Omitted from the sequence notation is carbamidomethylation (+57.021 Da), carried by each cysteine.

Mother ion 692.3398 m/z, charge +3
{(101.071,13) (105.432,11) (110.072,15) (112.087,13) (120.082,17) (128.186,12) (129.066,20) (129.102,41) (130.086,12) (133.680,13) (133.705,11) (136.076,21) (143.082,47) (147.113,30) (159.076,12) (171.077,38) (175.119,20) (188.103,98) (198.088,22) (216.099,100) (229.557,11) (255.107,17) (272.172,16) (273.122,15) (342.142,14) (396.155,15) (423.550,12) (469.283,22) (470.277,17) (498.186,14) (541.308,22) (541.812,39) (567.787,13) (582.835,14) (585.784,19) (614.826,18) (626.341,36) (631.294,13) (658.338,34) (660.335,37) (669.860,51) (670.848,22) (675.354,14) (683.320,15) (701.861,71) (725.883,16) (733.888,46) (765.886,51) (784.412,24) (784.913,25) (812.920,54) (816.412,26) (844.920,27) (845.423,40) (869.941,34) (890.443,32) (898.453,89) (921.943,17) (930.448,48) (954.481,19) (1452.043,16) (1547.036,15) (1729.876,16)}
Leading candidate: NTGNGTQSSM(+15.99)GSPLTRPTPR - 0.99
Formula: C82H139N29O32S
Calculated monoisotopic mass: 2073.9862 Da
Precursor error: +5.5 ppm
Matched intensity: 60%
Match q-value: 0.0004
Measured neutral mass: 2073.998 Da
Residues whose order the peaks leave open: N1-T2, G11-S12, P13-R16, P17-T18
Marked peaks:
{(101.071,13)[Imm-Q] (105.432,11)[?] (110.072,15)[?] (112.087,13)[Imm-R-NH3] (120.082,17)[?] (128.186,12)[?] (129.066,20)[?] (129.102,41)[?] (130.086,12)[?] (133.680,13)[?] (133.705,11)[?] (136.076,21)[?] (143.082,47)[?] (147.113,30)[?] (159.076,12)[?] (171.077,38)[?] (175.119,20)[y1] (188.103,98)[a2] (198.088,22)[b2-H2O] (216.099,100)[b2] (229.557,11)[?] (255.107,17)[b3-H2O] (272.172,16)[y2] (273.122,15)[b3] (342.142,14)[?] (396.155,15)[?] (423.550,12)[?] (469.283,22)[y8(2+)] (470.277,17)[y4] (498.186,14)[?] (541.308,22)[y10(2+)] (541.812,39)[?] (567.787,13)[?] (582.835,14)[?] (585.784,19)[?] (614.826,18)[y11(2+)] (626.341,36)[y12-CH4SO(2+)] (631.294,13)[?] (658.338,34)[y12(2+)] (660.335,37)[?] (669.860,51)[y13-CH4SO(2+)] (670.848,22)[?] (675.354,14)[?] (683.320,15)[?] (701.861,71)[y13(2+)] (725.883,16)[?] (733.888,46)[y14-CH4SO(2+)] (765.886,51)[y14(2+)] (784.412,24)[y15-CH4SO(2+)] (784.913,25)[y15-CH4SO(2+) iso1] (812.920,54)[y16-CH4SO(2+)] (816.412,26)[y15(2+)] (844.920,27)[y16(2+)] (845.423,40)[y16(2+) iso1] (869.941,34)[?] (890.443,32)[?] (898.453,89)[y18-CH4SO(2+)] (921.943,17)[y18-NH3(2+)] (930.448,48)[y18(2+)] (954.481,19)[?] (1452.043,16)[?] (1547.036,15)[?] (1729.876,16)[?]}

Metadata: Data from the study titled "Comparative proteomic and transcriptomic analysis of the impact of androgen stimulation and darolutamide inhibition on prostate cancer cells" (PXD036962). Sampled organism(s): Homo sapiens. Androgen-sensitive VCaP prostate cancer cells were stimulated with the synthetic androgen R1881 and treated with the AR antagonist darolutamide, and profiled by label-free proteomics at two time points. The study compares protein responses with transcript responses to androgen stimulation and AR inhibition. VCaP cells lysed in 5% SDS, trypsin digestion (S-trap), high-pH reverse phase fractionation into 6 fractions, 2 h nanoLC-MS/MS on Q Exactive Plus, label-free quantification with MaxQuant. Sample conditions: strain: VCaP; material: prostate cancer cell line. The proteins underwent trypsin digestion. MS instrument: Q Exactive Plus | fragmentation: HCD.